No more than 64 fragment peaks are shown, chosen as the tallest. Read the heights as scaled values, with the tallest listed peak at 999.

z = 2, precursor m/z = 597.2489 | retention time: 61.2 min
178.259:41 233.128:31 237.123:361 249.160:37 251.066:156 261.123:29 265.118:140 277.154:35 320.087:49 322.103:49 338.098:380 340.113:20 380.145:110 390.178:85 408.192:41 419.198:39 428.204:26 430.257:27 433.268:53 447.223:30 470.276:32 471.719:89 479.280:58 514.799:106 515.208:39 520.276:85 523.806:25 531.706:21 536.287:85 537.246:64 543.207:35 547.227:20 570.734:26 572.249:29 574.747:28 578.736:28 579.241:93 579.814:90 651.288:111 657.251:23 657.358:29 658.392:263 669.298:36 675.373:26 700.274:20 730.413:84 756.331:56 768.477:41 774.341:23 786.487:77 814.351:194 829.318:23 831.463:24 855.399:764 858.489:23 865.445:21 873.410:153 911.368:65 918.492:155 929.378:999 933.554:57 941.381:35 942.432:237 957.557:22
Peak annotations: 390.178 = y3, 537.246 = y4, 651.288 = y5, 814.351 = y6, 929.378 = y7, 265.118 = b2, 380.145 = b3, 543.207 = b4, 657.251 = b5, 941.381 = b7, 911.368 = y7-H2O, 237.123 = a2
Sequence: TYDYNFHSF [0.99]
Molecular formula: C57H68N12O17 | Mass error: +0.6 ppm | Explained intensity: 36% | Residues whose order the peaks leave open: T1-Y2, S8-F9
Likely interfering peptide: YPFKPPKVAF/2 at m/z 597.34, with 261.123 = b2, 408.192 = b3, 536.287 = b4, 658.392 = y6, 786.487 = y7, 858.489 = b7, 933.554 = y8, 957.557 = b8

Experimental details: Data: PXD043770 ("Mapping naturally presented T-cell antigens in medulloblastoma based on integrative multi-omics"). The biological material was derived from Homo sapiens. Conditions of this sample: material: brain tumor tissue; clinical group: medulloblastoma; extract: HLA class I immunoprecipitation (W6/32). Which protease was used? None; the peptides were measured undigested. The fragmentation method was CID, and the measurements were made on Orbitrap Fusion Lumos.